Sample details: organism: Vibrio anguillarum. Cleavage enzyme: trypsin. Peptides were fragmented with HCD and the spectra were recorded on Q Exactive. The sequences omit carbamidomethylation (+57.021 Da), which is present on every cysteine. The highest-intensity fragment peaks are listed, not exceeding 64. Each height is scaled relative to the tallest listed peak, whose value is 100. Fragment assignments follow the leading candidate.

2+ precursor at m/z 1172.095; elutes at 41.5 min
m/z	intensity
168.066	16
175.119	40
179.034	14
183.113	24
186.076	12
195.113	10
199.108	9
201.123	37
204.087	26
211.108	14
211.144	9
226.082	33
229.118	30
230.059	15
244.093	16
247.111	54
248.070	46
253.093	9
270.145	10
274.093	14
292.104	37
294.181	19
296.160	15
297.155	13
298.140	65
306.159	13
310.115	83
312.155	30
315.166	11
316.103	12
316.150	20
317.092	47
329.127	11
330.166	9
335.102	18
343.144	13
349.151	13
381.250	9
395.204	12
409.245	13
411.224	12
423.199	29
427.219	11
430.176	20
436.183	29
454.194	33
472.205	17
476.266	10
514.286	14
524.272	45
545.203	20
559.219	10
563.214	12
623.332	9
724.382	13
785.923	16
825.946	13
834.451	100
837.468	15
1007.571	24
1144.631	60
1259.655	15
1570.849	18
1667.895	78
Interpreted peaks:
y(1) 175.119
y(2) 306.159
y(4) 476.266
y(5) 623.332
y(6) 724.382
y(7) 837.468
y(9) 1007.571
y(10) 1144.631
y(11) 1259.655
y(14) 1570.849
y(14)^2 785.923
y(15) 1667.895
y(15)^2 834.451
b(2) 229.118
b(3) 316.150
b(5) 563.214
b(2)-H2O 211.108
b(3)-H2O 298.140
b(5)-H2O 545.203
a(2) 201.123
int PP 195.113
int PT 199.108
int IP 211.144
int SC-H2O 230.059
int SC 248.070
int DH 253.093
int PPT 296.160
int DHG 310.115
int TID-H2O 312.155
int SCS-H2O 317.092
int TID 330.166
int SCS 335.102
int IPPT 409.245
int IDHG 423.199
int PTID 427.219
int PPTID 524.272
Possible identities: {"EVSCSIPPTIDHGIITFAVMR": "99%"}
Modified residues: only the fixed ones
Share of listed intensity explained: 66%
Bonds covered: 14 of 20
Observed mass: 2342.175 Da
Order taken from the database: E1-V2, C4-S5, P8-I10, G13-I14, A18-V19